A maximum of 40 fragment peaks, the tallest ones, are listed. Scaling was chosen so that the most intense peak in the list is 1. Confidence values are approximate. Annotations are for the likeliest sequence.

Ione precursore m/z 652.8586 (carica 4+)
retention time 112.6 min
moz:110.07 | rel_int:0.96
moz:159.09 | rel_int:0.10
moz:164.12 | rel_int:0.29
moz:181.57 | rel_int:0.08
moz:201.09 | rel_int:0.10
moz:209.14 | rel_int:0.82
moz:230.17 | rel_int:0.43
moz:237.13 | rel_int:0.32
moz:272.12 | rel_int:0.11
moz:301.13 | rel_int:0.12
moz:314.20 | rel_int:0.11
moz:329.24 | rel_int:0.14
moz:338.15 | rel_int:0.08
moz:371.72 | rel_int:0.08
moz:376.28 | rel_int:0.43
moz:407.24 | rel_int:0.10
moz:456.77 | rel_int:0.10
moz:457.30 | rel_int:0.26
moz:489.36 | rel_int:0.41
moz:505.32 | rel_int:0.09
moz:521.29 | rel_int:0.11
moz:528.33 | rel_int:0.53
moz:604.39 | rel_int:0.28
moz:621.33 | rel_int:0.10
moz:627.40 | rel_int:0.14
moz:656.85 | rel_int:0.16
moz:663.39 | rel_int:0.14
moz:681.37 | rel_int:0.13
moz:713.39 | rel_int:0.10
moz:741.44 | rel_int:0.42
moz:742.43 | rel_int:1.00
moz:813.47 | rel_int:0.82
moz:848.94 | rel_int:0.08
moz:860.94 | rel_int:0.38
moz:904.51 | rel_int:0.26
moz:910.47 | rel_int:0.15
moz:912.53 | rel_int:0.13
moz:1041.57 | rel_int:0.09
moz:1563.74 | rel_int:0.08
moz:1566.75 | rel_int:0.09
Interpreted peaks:
ion	m/z
b5	742.43
Imm-H	110.07
b6	813.47
b3	528.33
y1	376.28
tag ion	230.17
y4	741.44
y2	489.36
y3	604.39
y5	904.51
b2	457.30
y9 2+	656.85
b4	627.40
b1	329.24
b7	912.53
internal HY	301.13
y6 2+	521.29
internal AAE	272.12
y10 2+	713.39
internal AE	201.09
y8 2+	621.33
y6	1041.57
internal AEH	338.15
y13 2+	848.94
Sequences that fit:
1) [+229.1629]-VQAVDAVAAELAAEHYHDIK[+229.1629]	99%
PTMs: a TMT 6/10/11-plex tag on the N-terminus and a TMT 6/10/11-plex tag on K20
Calculated monoisotopic mass: 2607.4062 Da
Mass error: -0.4 ppm
Backbone bonds with an ion: 16 of 19
Neutral mass: 2607.405 Da
Order not shown by the fragments: A8-E10, A13-E14

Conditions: Taxonomy: Mus musculus. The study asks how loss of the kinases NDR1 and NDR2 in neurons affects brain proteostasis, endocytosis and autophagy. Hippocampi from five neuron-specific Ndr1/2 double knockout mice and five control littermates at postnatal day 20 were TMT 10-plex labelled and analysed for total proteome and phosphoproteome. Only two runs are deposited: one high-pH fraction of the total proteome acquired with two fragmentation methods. Sample details: strain: C57BL/6J background; material: hippocampus; time: postnatal day 20; extract: total proteome (phospho-enrichment flow-through), high-pH reversed-phase fraction; tmt mix: 5 control and 5 Ndr1/2 double knockout hippocampi; fraction: high-pH fraction 4. The digest was prepared with trypsin. Mass spectrometer Orbitrap Eclipse, fragmentation HCD.